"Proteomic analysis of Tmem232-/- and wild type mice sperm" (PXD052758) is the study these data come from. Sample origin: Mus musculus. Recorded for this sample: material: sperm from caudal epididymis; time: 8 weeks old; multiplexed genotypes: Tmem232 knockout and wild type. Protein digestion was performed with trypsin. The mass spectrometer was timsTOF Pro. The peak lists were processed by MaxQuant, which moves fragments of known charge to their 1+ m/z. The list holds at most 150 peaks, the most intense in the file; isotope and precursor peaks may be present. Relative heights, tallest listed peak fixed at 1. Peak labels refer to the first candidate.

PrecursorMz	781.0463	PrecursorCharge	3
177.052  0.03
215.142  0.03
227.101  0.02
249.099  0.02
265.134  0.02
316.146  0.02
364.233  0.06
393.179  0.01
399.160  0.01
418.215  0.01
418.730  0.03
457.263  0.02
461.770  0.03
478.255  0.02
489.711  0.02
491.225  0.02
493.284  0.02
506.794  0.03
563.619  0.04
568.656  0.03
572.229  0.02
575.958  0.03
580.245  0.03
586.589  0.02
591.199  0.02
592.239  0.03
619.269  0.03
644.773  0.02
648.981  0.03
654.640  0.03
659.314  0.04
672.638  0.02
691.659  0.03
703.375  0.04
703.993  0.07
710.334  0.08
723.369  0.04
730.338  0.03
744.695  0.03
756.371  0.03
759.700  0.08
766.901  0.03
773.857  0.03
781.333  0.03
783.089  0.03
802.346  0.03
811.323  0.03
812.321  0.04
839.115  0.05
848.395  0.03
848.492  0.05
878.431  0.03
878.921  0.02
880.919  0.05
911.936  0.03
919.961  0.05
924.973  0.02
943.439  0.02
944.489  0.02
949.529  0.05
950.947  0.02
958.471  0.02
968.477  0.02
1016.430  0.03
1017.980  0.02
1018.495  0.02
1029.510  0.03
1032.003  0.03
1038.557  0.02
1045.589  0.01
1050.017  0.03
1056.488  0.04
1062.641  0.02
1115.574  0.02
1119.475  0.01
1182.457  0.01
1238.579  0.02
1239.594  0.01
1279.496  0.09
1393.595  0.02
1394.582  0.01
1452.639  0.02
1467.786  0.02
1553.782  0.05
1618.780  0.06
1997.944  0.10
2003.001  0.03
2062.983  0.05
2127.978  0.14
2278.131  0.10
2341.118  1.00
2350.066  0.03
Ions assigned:
ion	m/z
y6	811.323
y9	1182.457
y10	1279.496
y13	1618.780
y16	1997.944
b2	215.142
b4	457.263
b6	723.369
b7++	418.730
b8	949.529
b9	1062.641
b17++	1017.980
y17-CH4SO	2062.983
p	2341.118
ID: TLELEHLILPSHM[Oxidation]AC[Carbamidomethyl]C[Carbamidomethyl]LC[Carbamidomethyl]K (confidence 0.90)
PTMs: oxidation on M13, carbamidomethylation on C15, carbamidomethylation on C16 and carbamidomethylation on C18
Theoretical neutral mass: 2340.1099 Da
Precursor error: +3.1 ppm
Backbone bonds with an ion: 10 of 18
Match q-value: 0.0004
Observed mass: 2340.117 Da
Order taken from the database: T1-L2, E5-H6, S11-M13, A14-L17, C18-K19